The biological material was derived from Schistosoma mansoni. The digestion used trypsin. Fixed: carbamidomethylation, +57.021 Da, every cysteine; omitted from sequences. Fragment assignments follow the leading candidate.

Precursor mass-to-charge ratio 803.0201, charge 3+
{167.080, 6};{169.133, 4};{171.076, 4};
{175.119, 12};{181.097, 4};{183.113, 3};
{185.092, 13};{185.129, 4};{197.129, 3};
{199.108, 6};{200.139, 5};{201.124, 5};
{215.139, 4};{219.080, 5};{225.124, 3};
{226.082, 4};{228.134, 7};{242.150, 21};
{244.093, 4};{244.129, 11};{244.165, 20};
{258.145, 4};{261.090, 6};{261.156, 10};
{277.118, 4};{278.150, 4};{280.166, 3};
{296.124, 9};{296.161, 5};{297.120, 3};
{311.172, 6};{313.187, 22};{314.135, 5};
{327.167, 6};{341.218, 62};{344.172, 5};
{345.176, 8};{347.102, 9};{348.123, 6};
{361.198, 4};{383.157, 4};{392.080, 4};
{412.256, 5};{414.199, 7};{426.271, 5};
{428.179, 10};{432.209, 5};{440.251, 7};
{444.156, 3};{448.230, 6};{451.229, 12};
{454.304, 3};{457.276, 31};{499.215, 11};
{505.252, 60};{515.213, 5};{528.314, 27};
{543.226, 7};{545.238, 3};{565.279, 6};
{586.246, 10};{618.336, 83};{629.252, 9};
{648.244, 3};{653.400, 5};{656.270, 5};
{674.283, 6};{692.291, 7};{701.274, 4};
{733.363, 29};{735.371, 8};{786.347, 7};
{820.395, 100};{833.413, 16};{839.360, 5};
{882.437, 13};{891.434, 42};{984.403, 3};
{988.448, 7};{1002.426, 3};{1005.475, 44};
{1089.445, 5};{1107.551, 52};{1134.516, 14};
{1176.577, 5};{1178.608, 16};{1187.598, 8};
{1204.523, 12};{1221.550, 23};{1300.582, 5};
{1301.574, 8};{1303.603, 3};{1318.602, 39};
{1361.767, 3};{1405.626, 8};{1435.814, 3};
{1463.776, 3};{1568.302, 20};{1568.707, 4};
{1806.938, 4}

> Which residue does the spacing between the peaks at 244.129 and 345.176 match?
Subtraction gives 101.047, which matches the residue mass of threonine (T) (101.048).

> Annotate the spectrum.
y1 +R (175.12), y2 +W (361.20), y3 +S (448.23), y4 +G (505.25), y5 +I (618.34), y6 +D (733.36), y7 +S (820.40), y8 +A (891.43), y9 +N (1005.48), y10 +E (1134.52), y11 +S (1221.55), y12 +P (1318.60), y13 +S (1405.63), y14 +Y (1568.71), b3 +SGV (244.13), b4 +T (345.18), b5 +S (432.21), b7 +ME (692.29), b8 +F (839.36), b9 +Y (1002.43), y2-NH3 (344.17), y9-NH3 (988.45), y11-NH3 (1204.52), y12-H2O (1300.58), y12-NH3 (1301.57), b4-H2O (327.17), b5-H2O (414.20), b6-H2O (545.24), b7-H2O (674.28), internal-SP-H2O (167.08), internal-VT-H2O (183.11), internal-SP (185.09), internal-VT (201.12), internal-SM (219.08), internal-EN-H2O (226.08), internal-EN (244.09), internal-GVT (258.15), internal-ME (261.09), internal-EF (277.12), internal-PSE-H2O (296.12), internal-PSE (314.14), internal-SME (348.12), internal-PSEN (428.18), internal-PSENA (499.22), internal-PSENAS (586.25)

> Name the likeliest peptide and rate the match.
SGVTSMEFYSPSENASDIGSWR - confident, 99%
Likely also present: LQAIVQPPTINTETQTMVERPPPVILPPK [z=4] - b2 (242.15), y2 (244.17), b3 (313.19), y3 (341.22), b4 (426.27), y4 (454.30), b6 (653.40)